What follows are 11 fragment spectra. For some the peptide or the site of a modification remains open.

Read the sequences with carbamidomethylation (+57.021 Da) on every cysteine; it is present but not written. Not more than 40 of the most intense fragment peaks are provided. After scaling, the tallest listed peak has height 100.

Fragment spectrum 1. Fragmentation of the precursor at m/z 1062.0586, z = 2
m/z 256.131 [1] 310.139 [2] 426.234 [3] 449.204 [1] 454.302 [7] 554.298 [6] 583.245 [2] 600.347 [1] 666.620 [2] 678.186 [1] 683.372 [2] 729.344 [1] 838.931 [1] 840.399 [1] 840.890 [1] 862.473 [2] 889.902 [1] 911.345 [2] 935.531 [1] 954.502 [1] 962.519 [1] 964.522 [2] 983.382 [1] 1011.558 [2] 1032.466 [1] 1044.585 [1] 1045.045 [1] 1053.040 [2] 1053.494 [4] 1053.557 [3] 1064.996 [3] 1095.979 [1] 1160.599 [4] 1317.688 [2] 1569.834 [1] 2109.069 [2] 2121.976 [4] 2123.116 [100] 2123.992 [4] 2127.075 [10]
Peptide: TPVQQGPVGVNVTYGGDPIPK (85%); or something else (15%)
Formula: C95H151N25O30
Observed mass: 2122.103 Da
What each peak is: 2123.116 = parent+, 454.302 = y4+, 554.298 = b5+, 1160.599 = y11+, 1053.557 = parent-NH3++, 426.234 = b4+, 683.372 = y7+, 954.502 = y19-NH3++, 1569.834 = y16+

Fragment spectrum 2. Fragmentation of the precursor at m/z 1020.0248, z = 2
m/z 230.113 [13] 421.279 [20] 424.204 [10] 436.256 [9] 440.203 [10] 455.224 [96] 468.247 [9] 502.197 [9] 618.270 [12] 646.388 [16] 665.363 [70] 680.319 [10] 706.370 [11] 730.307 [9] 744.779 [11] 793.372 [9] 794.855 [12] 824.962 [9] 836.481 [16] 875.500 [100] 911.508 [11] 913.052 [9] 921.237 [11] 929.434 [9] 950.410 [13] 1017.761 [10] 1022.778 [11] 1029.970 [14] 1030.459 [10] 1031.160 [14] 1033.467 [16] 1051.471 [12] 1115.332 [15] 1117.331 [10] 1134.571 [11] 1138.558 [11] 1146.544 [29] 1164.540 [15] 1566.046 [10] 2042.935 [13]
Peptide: SEFSQVASNTIPLPLPQPN (90%)
Formula: C91H143N23O30
Observed mass: 2038.035 Da
What each peak is: 875.500 = y8+, 455.224 = y4+, 665.363 = y6+, 1146.544 = b11-H2O+, 421.279 = internal-IPLP, 646.388 = internal-PLPLPQ, 1033.467 = b10-H2O+, 1164.540 = b11+, 950.410 = b9+, 230.113 = y2+, 1051.471 = b10+, 436.256 = internal-PLPQ

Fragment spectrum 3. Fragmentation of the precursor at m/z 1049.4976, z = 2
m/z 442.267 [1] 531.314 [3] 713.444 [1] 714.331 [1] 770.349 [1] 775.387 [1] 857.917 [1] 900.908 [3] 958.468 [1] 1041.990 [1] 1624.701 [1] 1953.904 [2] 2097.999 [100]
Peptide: SPLSAEELMTIEDEGVLDK with a sodium ion in place of a proton (+21.982 Da) (unlocalised) (40%); or something else (60%)
Observed mass: 2096.981 Da
What each peak is: 2097.999 = parent+, 900.908 = y16++, 531.314 = y5+, 1624.701 = b15+, 958.468 = b9+, 714.331 = b7+, 775.387 = y7+

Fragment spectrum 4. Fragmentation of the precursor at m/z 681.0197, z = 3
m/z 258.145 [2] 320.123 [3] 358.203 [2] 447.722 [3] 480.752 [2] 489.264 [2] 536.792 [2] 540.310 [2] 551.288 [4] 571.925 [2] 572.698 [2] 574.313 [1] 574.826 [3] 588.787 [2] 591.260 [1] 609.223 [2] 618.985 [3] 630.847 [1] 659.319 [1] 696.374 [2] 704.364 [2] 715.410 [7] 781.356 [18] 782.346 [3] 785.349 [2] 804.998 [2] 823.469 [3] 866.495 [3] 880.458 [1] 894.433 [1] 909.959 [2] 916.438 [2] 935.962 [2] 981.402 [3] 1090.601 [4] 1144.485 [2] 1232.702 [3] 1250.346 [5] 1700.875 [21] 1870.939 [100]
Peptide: GLP(ox)GPP(ox)GIKGP(ox)AGIP(ox)GFP(ox)GM(ox)K (20%); or GLP(ox)GP(ox)P(ox)GIKGPAGIP(ox)GFP(ox)GM(ox)K (15%); or something else (65%)
Observed mass: 2040.037 Da
What each peak is for the leading candidate: 1870.939 = y19+, 1700.875 = y17+, 781.356 = y7+, 551.288 = b6+, 1090.601 = b12+, 447.722 = y8++, 935.962 = y19++, 536.792 = b12-H2O++, 894.433 = y8+, 630.847 = b14++, 574.313 = b13++

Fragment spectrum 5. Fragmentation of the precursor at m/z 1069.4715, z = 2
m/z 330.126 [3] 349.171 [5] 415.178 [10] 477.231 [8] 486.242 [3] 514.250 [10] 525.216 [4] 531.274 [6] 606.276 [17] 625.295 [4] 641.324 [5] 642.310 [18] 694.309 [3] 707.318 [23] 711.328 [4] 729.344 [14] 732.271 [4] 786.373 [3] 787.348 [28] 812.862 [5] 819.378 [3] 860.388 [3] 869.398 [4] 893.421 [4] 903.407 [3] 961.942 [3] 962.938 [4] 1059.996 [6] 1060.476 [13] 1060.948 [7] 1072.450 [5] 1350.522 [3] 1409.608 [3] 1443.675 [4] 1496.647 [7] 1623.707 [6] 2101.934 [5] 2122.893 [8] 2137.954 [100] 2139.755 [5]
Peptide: VDN(deam)ALQSGN(deam)SQESVTEQDSK (60%); or VDN(deam)ALQSGNSQ(deam)ESVTEQDSK (35%)
Observed mass: 2136.928 Da
What each peak is for the leading candidate: 2137.954 = parent+, 707.318 = y6+, 642.310 = b6+, 606.276 = y5+, 729.344 = b7+, 1060.476 = parent-H2O++, 514.250 = b5+, 477.231 = y4+, 1496.647 = y14+, 1060.948 = parent-NH3++, 349.171 = y3+, 812.862 = y15++, 711.328 = b7-H2O+, 625.295 = b6-NH3+, 893.421 = y8+, 869.398 = y16++, 1409.608 = y13+, 330.126 = b3+, 786.373 = b8+, 860.388 = y16-H2O++

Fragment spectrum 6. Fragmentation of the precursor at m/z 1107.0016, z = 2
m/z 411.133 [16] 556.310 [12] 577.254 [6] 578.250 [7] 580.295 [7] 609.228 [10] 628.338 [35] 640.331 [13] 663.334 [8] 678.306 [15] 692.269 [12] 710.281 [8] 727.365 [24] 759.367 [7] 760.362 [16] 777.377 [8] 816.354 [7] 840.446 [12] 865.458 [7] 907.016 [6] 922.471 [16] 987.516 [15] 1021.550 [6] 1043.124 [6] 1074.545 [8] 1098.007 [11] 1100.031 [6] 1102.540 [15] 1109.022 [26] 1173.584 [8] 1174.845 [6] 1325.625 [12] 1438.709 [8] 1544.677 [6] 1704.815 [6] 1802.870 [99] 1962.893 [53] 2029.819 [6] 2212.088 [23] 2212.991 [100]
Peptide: SYCPTTCGIADFLSTYQTK (99%)
Formula: C96H145N23O33S2
Observed mass: 2211.989 Da
What each peak is: 2212.991 = parent+, 1802.870 = y16+, 1962.893 = y17+, 727.365 = y6+, 411.133 = b3+, 1102.540 = y9+, 987.516 = y8+, 640.331 = y5+, 840.446 = y7+, 692.269 = b6-H2O+, 609.228 = b5+, 1173.584 = y10+, 710.281 = b6+

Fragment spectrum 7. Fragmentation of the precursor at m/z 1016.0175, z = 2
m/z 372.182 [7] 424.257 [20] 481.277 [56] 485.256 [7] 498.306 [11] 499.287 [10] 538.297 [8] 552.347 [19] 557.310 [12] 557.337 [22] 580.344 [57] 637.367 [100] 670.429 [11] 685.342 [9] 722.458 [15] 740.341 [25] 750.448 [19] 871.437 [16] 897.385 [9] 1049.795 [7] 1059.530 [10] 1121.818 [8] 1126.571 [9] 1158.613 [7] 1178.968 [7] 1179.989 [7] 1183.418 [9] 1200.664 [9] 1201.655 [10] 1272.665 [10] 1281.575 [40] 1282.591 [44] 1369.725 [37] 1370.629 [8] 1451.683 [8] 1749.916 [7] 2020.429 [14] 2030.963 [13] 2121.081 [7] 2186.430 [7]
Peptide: (+26)-VVAQGVGIPEDSIFTMADR (40%); or something else (60%)
Observed mass: 2030.020 Da
What each peak is: 637.367 = b7+, 580.344 = b6+, 481.277 = b5+, 1281.575 = y11+, 740.341 = y6+, 424.257 = b4+, 750.448 = b8+, 552.347 = a6+, 722.458 = a8+, 1451.683 = y13+

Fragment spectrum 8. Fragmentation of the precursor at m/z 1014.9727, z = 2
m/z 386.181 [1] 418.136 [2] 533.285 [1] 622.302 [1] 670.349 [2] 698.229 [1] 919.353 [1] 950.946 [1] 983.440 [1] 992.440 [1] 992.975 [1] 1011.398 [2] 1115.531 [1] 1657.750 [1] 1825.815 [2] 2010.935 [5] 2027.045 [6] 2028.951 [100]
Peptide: CQEPCKDTVQIHDITGK (80%); or something else (20%)
Observed mass: 2027.931 Da
What each peak is: 2028.951 = parent+, 1825.815 = b15+, 670.349 = y6+, 418.136 = b3+, 533.285 = y5+

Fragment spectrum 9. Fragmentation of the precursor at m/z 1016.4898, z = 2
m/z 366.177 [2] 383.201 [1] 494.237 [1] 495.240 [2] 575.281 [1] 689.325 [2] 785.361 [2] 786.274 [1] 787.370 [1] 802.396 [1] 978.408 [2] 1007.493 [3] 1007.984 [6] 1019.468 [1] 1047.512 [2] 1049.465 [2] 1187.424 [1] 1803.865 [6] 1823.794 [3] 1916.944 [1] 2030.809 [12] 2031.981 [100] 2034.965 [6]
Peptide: N(deam)LHQSGFSLSGTQVDEGVR (90%)
Formula: C85H134N26O32
Observed mass: 2030.965 Da
What each peak is: 2031.981 = parent+, 1803.865 = y17+, 1007.984 = parent-NH3++, 1007.493 = parent-H2O++, 785.361 = b7+, 689.325 = y13-NH3++, 366.177 = b3+, 1047.512 = y10+, 1916.944 = y18+, 494.237 = b4+, 575.281 = y5+, 802.396 = y7+

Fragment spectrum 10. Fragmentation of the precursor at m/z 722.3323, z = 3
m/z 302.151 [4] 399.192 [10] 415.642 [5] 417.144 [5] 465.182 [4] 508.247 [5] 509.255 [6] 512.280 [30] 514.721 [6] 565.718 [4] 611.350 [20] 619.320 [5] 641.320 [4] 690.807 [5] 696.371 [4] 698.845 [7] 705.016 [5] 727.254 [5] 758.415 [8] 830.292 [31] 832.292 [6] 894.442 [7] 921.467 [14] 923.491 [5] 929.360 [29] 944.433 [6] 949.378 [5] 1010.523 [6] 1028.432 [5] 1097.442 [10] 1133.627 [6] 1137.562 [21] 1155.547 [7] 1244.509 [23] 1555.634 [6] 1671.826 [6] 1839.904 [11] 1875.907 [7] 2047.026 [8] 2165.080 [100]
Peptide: GHESCMGAVVSEYFVLTAAH (90%)
Formula: C94H141N25O30S2
Observed mass: 2163.975 Da
What each peak is: 830.292 = b8+, 512.280 = y5+, 929.360 = b9+, 1244.509 = b12+, 1137.562 = y10+, 611.350 = y6+, 921.467 = y8+, 399.192 = y4+, 1097.442 = b11-H2O+, 758.415 = y7+, 514.721 = b10++, 415.642 = b8++, 1028.432 = b10+, 465.182 = b9++

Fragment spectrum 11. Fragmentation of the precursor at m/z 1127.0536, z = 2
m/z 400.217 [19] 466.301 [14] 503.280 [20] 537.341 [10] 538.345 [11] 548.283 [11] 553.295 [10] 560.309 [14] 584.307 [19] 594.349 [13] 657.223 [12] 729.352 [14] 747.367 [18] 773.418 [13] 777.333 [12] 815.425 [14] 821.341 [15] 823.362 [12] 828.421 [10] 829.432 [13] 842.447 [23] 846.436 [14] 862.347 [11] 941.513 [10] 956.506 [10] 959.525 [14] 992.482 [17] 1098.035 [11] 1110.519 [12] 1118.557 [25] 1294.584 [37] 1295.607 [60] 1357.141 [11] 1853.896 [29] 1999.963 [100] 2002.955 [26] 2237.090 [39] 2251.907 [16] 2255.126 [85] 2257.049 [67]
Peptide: VSVNPSYLVPESDYTNN(deam)VVR (25%); or VSVNPSYLVPESDYTN(deam)NVVR (20%); or VSVNPSYLVPESDYTNNVVR(cit) (5%); or something else (50%)
Observed mass: 2252.093 Da
What each peak is for the leading candidate: 1294.584 = y11+, 1853.896 = y16+, 1118.557 = parent-NH3++, 842.447 = b8-H2O+, 400.217 = b4+, 584.307 = b6+, 747.367 = b7+, 729.352 = b7-H2O+, 560.309 = internal-PSYLV, 959.525 = b9+, 941.513 = b9-H2O+

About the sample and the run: The sample comes from Homo sapiens. Protease: trypsin. Source instrument: timsTOF Pro. The peak lists were processed by MaxQuant, which moves fragments of known charge to their 1+ m/z.